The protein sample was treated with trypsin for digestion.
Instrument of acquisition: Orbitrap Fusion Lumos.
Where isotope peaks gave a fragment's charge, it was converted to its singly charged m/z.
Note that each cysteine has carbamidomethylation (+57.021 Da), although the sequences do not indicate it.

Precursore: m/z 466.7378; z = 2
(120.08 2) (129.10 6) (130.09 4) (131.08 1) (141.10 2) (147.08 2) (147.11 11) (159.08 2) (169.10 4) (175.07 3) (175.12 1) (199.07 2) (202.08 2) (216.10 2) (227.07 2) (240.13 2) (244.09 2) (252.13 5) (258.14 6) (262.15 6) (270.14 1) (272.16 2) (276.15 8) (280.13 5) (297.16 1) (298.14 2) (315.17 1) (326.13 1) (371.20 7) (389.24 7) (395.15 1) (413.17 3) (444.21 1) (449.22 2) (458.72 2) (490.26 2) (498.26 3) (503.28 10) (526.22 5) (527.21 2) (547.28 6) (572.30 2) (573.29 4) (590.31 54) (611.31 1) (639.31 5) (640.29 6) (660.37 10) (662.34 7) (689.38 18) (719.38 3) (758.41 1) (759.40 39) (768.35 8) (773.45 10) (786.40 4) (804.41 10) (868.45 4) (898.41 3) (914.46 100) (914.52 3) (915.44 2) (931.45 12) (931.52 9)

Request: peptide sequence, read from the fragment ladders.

The neutral mass calculated from the precursor m/z 466.7378 and charge 2+ is 931.461 Da.

Start at 19.018 (water plus a proton) and follow the y series from the C-terminus:
y1 147.11: +128.09 = K
y2 276.15: +129.04 = E
y3 389.24: +113.09 = L/I
y4 503.28: +114.04 = N
y5 590.31: +87.03 = S
y6 689.38: +99.07 = V
y7 804.41: +115.03 = perhaps D
Beyond the last y ion, up to the whole peptide (MH+): 128.06 = Q

Combined: Q{115.03}VSNLEK. These steps give only the mass of each gap. Mass does not tell L from I, so L stands for either.

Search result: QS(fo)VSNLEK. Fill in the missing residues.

S(fo) accounts for the 115.03 gap (calc. 115.027).
Its calculated mass is 931.461 Da, and the precursor gives 931.461.

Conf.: very likely
Fragment matches: y1-H2O 129.10, y1-NH3 130.09, y1 147.11, a2 216.10, b2-NH3 227.07, b2 244.09, y2-H2O 258.14, y2 276.15, a3 315.17, b3-NH3 326.13, y3 389.24, b4-NH3 413.17, int(SNLE) 444.21, y4 503.28, b5-H2O 526.22, b5-NH3 527.21, y5-H2O 572.30, y5-NH3 573.29, y5 590.31, b6-H2O 639.31, b6-NH3 640.29, y6 689.38, b7-H2O 768.35, y7-H2O 786.40, y7 804.41